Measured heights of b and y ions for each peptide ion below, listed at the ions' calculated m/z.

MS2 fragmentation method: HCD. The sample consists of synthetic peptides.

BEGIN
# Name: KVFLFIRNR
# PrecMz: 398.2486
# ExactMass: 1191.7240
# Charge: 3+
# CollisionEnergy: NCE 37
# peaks
965.568 / 24 = y7
818.500 / 83 = y6
705.415 / 129 = y5
558.347 / 67 = y4
532.822 / 754 = y8²⁺
483.288 / 1000 = y7²⁺
452.792 / 8 = b7²⁺
445.263 / 43 = y3
409.753 / 274 = y6²⁺
375.239 / 15 = b3
353.211 / 145 = y5²⁺
289.162 / 143 = y2
279.677 / 24 = y4²⁺
228.171 / 32 = b2
223.135 / 17 = y3²⁺
175.119 / 306 = y1
END

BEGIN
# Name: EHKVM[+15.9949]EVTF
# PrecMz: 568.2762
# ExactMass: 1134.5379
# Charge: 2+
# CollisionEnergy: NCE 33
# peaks
869.444 / 242 = y7
869.419 / 242 = b7
770.350 / 201 = b6
641.308 / 74 = b5
494.272 / 126 = b4
435.213 / 133 = b7²⁺
395.204 / 82 = b3
385.679 / 149 = b6²⁺
267.134 / 1000 = y2
267.109 / 215 = b2
166.086 / 736 = y1
END

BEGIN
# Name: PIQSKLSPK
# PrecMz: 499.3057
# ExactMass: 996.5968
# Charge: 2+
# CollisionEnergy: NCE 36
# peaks
900.551 / 399 = y8
787.467 / 1000 = y7
754.446 / 110 = b7
667.414 / 67 = b6
659.409 / 618 = y6
572.377 / 156 = y5
554.330 / 57 = b5
450.779 / 95 = y8²⁺
444.282 / 155 = y4
394.237 / 23 = y7²⁺
339.203 / 285 = b3
331.198 / 521 = y3
244.166 / 672 = y2
211.144 / 570 = b2
147.113 / 261 = y1
END

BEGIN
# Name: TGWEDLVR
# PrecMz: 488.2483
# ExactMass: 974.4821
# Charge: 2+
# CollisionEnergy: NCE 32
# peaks
874.442 / 276 = y7
817.420 / 324 = y6
702.309 / 3 = b6
631.341 / 1000 = y5
589.225 / 8 = b5
502.298 / 491 = y4
474.198 / 21 = b4
437.725 / 2 = y7²⁺
409.214 / 51 = y6²⁺
387.271 / 276 = y3
345.156 / 83 = b3
316.174 / 2 = y5²⁺
274.187 / 75 = y2
175.119 / 170 = y1
159.076 / 197 = b2
END

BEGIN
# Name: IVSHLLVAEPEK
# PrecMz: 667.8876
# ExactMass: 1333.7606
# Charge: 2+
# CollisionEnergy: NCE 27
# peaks
1221.684 / 17 = y11
1188.662 / 59 = b11
1122.615 / 432 = y10
1035.583 / 80 = y9
962.567 / 255 = b9
898.524 / 388 = y8
833.524 / 133 = b8
785.440 / 555 = y7
762.487 / 168 = b7
672.356 / 267 = y6
663.419 / 212 = b6
611.346 / 224 = y11²⁺
573.288 / 206 = y5
561.811 / 1000 = y10²⁺
550.335 / 390 = b5
518.295 / 348 = y9²⁺
502.251 / 118 = y4
437.251 / 217 = b4
373.208 / 634 = y3
300.192 / 37 = b3
276.155 / 30 = y2
213.160 / 190 = b2
147.113 / 123 = y1
END

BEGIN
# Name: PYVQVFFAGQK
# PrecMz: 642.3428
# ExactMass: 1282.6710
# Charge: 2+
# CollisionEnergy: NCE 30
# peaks
1186.625 / 243 = y10
1023.562 / 658 = y9
952.493 / 25 = b8
924.494 / 514 = y8
796.435 / 366 = y7
734.387 / 41 = b6
697.367 / 477 = y6
587.319 / 134 = b5
550.298 / 178 = y5
488.250 / 244 = b4
403.230 / 203 = y4
360.192 / 337 = b3
332.193 / 172 = y3
275.171 / 28 = y2
261.123 / 1000 = b2
147.113 / 99 = y1
END

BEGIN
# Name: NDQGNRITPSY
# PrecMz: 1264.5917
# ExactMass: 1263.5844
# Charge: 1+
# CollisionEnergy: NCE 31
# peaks
1150.549 / 18 = y10
1083.518 / 40 = b10
1035.522 / 1000 = y9
907.463 / 35 = y8
899.433 / 56 = b8
850.442 / 15 = y7
798.385 / 42 = b7
736.399 / 23 = y6
685.301 / 145 = b6
529.200 / 22 = b5
467.214 / 49 = y4
415.157 / 23 = b4
366.166 / 64 = y3
358.136 / 30 = b3
269.113 / 7 = y2
230.077 / 6 = b2
END

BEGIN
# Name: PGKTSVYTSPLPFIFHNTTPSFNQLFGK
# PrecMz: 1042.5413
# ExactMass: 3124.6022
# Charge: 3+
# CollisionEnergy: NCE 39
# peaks
1490.739 / 75 = y13
1375.726 / 53 = b13
1353.680 / 105 = y12
1239.637 / 93 = y11
1138.589 / 94 = y10
1131.604 / 109 = b11
1037.542 / 385 = y9
940.489 / 179 = y8
921.468 / 136 = b9
853.457 / 111 = y7
834.436 / 123 = b8
733.388 / 134 = b7
706.388 / 115 = y6
688.366 / 75 = b13²⁺
592.345 / 68 = y5
570.325 / 286 = b6
471.256 / 249 = b5
464.287 / 274 = y4
384.224 / 357 = b4
351.203 / 895 = y3
283.176 / 1000 = b3
204.134 / 903 = y2
155.081 / 228 = b2
147.113 / 334 = y1
END

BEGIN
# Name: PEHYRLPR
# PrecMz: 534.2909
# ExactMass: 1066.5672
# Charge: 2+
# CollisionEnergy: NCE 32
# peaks
796.410 / 106 = b6
704.420 / 51 = y5
683.326 / 102 = b5
485.764 / 92 = y7²⁺
421.243 / 1000 = y6²⁺
385.256 / 112 = y3
364.162 / 97 = b3
272.172 / 264 = y2
227.103 / 91 = b2
175.119 / 444 = y1
END

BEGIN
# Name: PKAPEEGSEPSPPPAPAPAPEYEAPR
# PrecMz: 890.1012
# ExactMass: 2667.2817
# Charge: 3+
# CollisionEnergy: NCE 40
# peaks
1365.680 / 223 = y13
1268.627 / 134 = y12
1197.590 / 879 = y11
1109.511 / 86 = b11
1100.537 / 228 = y10
1029.500 / 1000 = y9
1022.479 / 88 = b10
932.447 / 169 = y8
925.426 / 158 = b9
861.410 / 617 = y7
764.357 / 113 = y6
731.870 / 312 = y14²⁺
652.330 / 58 = b6
652.312 / 58 = b13²⁺
635.315 / 371 = y5
515.254 / 184 = y9²⁺
431.209 / 335 = y7²⁺
394.245 / 130 = b4
343.209 / 316 = y3
297.192 / 183 = b3
272.172 / 99 = y2
226.155 / 337 = b2
175.119 / 214 = y1
END